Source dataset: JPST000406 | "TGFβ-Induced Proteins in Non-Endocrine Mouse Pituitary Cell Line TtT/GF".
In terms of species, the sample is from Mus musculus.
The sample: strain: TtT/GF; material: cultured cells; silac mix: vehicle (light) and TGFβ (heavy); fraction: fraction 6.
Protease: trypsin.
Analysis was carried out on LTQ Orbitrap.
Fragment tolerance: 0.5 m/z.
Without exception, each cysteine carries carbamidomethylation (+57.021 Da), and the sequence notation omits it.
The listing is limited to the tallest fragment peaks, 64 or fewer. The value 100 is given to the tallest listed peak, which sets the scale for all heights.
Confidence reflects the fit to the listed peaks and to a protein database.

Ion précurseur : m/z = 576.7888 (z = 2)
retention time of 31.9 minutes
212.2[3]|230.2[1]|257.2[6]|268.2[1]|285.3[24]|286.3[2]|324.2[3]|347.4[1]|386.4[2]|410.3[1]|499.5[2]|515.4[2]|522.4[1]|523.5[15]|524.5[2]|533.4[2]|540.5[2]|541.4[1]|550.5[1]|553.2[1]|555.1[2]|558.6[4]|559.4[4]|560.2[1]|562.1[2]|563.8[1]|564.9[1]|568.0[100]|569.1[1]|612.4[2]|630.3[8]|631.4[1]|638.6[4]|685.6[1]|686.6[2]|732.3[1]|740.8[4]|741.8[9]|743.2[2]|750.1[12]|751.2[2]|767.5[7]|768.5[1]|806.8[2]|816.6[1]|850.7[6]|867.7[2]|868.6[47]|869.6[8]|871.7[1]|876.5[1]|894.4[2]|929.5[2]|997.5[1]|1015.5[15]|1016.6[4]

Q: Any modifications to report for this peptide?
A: Yes, report a heavy SILAC label on R9.

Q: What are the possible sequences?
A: HFTEDIQTR(+6.02)
Confidence: 0.99

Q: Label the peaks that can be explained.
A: y4 523.5, y5 638.6, y6 767.5, y7 868.6, y8 1015.5, b2 285.3, b5 630.3, y7-H2O 850.7, y8-H2O^2 499.5, b5-H2O 612.4, a2 257.2, precursor-H2O^2 568.0, y4 iso1 524.5, b5 iso1 631.4, y6 iso1 768.5, y7 iso1 869.6, y8 iso1 1016.6

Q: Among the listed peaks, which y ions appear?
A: y4, y5, y6, y7 and y8.

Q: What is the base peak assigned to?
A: m/z 568.0 represents precursor-H2O^2, namely the whole peptide after loss of water.

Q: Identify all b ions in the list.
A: b2 and b5.

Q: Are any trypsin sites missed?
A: None.